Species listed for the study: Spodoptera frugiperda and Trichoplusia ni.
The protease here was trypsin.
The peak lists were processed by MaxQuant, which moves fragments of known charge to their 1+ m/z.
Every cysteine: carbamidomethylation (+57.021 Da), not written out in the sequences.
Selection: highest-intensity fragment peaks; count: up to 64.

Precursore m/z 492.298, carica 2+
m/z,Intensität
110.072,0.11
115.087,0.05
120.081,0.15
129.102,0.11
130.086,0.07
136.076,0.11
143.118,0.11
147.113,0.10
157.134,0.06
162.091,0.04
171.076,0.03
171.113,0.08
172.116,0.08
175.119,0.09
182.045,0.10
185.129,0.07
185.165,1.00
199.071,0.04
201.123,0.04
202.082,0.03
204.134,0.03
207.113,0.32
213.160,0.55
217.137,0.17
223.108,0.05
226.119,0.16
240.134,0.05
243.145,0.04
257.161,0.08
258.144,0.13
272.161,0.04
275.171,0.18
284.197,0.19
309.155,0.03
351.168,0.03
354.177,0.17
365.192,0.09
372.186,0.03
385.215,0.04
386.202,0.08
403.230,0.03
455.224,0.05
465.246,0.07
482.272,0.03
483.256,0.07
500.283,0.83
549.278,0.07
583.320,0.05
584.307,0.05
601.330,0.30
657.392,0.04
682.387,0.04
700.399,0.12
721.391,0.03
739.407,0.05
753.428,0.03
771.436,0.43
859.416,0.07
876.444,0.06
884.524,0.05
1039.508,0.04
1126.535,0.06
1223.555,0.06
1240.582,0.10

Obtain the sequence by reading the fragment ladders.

The uncharged mass of the precursor at m/z 492.298 (2+) is 982.581 Da.

y series (read from the C-terminus; start 19.018, water plus a proton):
y1 147.113: +128.095 = K
y2 275.171: +128.058 = Q
y3 403.230: +128.059 = Q
y4 500.283: +97.053 = P
y5 601.330: +101.047 = T
y6 700.399: +99.069 = V
y7 771.436: +71.037 = A
y8 884.524: +113.088 = L/I
Remaining mass between the last y ion and MH+: 99.06 = V

b series read N-terminus first; origin at a proton (1.007):
b2 213.160: +212.153 = tentatively L/I + V, order unknown
b3 284.197: +71.037 = A

The peptide VLAVTPQQK is the match, with a theoretical mass of 982.581 Da. The ladders do not distinguish L from I.

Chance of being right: 99%
Peak identities: y1 = 147.113; y2 = 275.171; y3 = 403.230; y4 = 500.283; y5 = 601.330; y6 = 700.399; y7 = 771.436; y8 = 884.524; b2 = 213.160; b3 = 284.197; y1-18 = 129.102; y1-17 = 130.086; y2-18 = 257.161; y2-17 = 258.144; y3-17 = 386.202; y4-18 = 482.272; y4-17 = 483.256; y5-18 = 583.320; y5-17 = 584.307; y6-18 = 682.387; y7-18 = 753.428; a2 = 185.165; AV-28 internal = 143.118; LA-28 internal = 157.134; AV internal = 171.113; LA internal = 185.129; VT internal = 201.123; PQ internal = 226.119; AVT internal = 272.161; PQQ internal = 354.177; TPQQ internal = 455.224